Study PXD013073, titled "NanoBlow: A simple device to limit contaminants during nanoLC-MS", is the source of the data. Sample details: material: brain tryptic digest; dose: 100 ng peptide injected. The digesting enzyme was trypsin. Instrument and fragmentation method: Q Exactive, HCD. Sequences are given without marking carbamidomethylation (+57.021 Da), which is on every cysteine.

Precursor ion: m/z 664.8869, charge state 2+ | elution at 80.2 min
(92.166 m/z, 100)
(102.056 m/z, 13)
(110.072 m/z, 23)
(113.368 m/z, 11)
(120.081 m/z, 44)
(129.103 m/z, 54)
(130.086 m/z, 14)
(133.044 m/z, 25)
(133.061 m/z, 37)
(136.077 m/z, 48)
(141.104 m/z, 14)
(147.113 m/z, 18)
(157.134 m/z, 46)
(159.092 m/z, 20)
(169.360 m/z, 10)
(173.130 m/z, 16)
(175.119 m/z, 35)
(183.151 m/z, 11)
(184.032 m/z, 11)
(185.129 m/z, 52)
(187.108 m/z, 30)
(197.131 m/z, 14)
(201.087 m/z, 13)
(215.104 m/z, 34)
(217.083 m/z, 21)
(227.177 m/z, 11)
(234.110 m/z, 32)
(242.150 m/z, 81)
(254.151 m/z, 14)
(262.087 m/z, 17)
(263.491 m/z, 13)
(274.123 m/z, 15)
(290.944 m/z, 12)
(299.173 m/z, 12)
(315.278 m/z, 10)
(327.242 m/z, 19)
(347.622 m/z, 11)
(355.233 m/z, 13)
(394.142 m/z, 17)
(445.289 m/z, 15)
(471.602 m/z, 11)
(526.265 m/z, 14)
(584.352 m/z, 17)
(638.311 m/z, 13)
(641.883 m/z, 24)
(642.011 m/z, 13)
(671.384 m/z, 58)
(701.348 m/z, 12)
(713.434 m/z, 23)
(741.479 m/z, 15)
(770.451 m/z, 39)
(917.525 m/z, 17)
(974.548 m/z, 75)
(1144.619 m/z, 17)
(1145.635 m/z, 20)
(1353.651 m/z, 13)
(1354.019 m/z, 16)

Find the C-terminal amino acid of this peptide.
R (arginine).

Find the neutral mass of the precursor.
Result 1327.759 Da; calc: (m/z − 1.00728) × 2.

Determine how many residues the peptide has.
A total of 13 residues.

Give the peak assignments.
120.081 (imm(F)) | 157.134 (a2) | 175.119 (y1) | 185.129 (b2) | 242.150 (b3) | 327.242 (a4) | 355.233 (b4) | 584.352 (y5) | 671.384 (y6) | 770.451 (y7) | 917.525 (y8) | 974.548 (y9)

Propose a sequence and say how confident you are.
#1 ALGLGFVSPAQLR | 0.99

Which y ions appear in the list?
y1, y5, y6, y7, y8 and y9.